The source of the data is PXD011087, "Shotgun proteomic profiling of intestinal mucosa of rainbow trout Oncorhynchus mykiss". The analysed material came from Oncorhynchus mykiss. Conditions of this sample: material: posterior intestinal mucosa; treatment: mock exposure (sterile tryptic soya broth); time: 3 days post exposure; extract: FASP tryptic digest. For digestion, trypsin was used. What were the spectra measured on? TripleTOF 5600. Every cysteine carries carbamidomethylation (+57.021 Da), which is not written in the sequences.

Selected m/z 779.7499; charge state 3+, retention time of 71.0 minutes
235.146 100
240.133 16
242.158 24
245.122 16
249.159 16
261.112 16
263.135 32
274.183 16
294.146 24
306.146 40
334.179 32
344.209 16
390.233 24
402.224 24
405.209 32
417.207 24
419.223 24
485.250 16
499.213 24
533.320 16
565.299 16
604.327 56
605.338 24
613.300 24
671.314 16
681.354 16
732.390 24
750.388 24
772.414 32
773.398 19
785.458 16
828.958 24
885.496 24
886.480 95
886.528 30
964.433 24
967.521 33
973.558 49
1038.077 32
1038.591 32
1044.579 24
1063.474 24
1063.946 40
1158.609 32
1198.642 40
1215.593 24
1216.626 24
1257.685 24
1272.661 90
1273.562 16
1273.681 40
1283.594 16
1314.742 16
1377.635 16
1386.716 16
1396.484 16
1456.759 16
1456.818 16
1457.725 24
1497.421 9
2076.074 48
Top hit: YVAAYLLSALGGNASPQSADIKK (confidence 0.90)
Modified residues: none
Theoretical neutral mass: 2336.2376 Da
Share of listed intensity explained: 31%
Bond coverage: 10 of 22
Order not fixed by the main ion series: Y1-V2, A9-L10, A14-K23
What each peak is:
y(10)+ 1044.579
y(11)+ 1158.609
y(13)+ 1272.661
y(15)+ 1456.759
y(16)++ 772.414
y(17)++ 828.958
y(18)++ 885.496
y(21)++ 1038.077
b(2)+ 263.135
b(3)+ 334.179
b(4)+ 405.209
b(6)+ 681.354
a(2)+ 235.146
internal AAY 306.146